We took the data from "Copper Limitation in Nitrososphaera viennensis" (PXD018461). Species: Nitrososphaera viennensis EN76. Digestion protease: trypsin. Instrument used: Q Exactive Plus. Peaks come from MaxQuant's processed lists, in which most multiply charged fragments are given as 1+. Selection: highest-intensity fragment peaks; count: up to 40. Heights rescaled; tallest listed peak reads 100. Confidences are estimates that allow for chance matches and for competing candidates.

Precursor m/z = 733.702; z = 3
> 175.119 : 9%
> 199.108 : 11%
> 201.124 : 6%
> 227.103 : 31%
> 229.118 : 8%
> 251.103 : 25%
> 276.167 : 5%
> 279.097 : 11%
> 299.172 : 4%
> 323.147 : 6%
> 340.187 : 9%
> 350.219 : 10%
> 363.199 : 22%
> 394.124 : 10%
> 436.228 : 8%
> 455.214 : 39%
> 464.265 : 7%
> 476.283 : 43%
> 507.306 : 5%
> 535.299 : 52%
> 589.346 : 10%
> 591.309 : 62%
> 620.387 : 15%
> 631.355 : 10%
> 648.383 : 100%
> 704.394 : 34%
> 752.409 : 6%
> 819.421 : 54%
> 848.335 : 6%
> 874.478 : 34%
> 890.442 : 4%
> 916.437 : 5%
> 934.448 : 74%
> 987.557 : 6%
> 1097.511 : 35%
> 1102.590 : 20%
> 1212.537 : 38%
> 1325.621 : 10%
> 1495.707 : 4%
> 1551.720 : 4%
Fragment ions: 175.12 -> y1; 276.17 -> y2; 363.20 -> y3; 476.28 -> y4; 591.31 -> y5; 704.39 -> y6; 819.42 -> y7; 934.45 -> y8; 1097.51 -> y9; 1212.54 -> y10; 1325.62 -> y11; 1551.72 -> y13; 350.22 -> b3; 464.27 -> b4; 535.30 -> b5; 648.38 -> b6; 874.48 -> b8; 987.56 -> b9; 1102.59 -> b10; 1495.71 -> b13; 916.44 -> y8-H2O; 631.36 -> b6-NH3; 507.31 -> a5; 620.39 -> a6; 199.11 -> int PE-CO; 201.12 -> int LS; 227.10 -> int PE; 229.12 -> int LD; 251.10 -> int DY-CO; 279.10 -> int DY; 299.17 -> int NAL; 323.15 -> int HNA; 340.19 -> int LPE; 394.12 -> int DYD; 436.23 -> int HNAL; 455.21 -> int PELD
Best match: LVHNALPELDYDDIDLSTR [very strong]
Molecular formula: C96H151N25O34
Monoisotopic mass: 2198.0855 Da
Explained intensity: 97%
Protein: Isopentenyl-diphosphate delta-isomerase (fni, A0A060HHI3)
Location: 43-61
Protein's organism: Nitrososphaera viennensis
Neutral mass: 2198.084 Da